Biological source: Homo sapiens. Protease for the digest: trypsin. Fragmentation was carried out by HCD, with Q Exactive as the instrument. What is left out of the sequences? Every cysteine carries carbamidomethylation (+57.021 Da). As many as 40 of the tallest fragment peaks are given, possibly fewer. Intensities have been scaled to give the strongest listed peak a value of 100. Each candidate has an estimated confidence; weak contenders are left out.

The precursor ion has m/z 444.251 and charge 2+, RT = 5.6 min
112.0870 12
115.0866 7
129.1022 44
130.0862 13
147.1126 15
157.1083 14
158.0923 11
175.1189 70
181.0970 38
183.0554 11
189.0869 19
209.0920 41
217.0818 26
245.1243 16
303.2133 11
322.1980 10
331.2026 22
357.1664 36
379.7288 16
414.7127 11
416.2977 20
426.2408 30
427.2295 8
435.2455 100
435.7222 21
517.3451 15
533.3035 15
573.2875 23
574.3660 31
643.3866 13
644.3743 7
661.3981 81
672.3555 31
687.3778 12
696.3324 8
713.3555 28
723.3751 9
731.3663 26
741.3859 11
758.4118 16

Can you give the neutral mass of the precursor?
Taking the proton mass 1.00728 off the m/z and then multiplying by 2 gives 886.487 Da.

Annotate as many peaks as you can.
y1 (147.11) | y2 (303.21) | y3 (416.30) | y4 (517.35) | y5 (574.37) | y6 (661.40) | y6(2+) (331.20) | y7(2+) (379.73) | b7 (741.39) | y1-18 (129.10) | y1-17 (130.09) | y6-18 (643.39) | y6-17 (644.37) | y6-18(2+) (322.20) | b2-18 (209.09) | b7-18 (723.38) | prec-18(2+) (435.25) | R-17 immonium (112.09)

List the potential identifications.
EPSGTLRK 0.99

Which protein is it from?
Small ribosomal subunit protein mS22 (MRPS22, P82650), residues 176 to 183.

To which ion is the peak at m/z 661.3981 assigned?
That peak, m/z 661.3981, is y6: the last 6 residues (SGTLRK), charge 1+.

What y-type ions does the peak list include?
y1, y2, y3, y4, y5, y6 and y7.

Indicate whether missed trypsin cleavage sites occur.
Missed cleavages: 1; C-terminal to R7.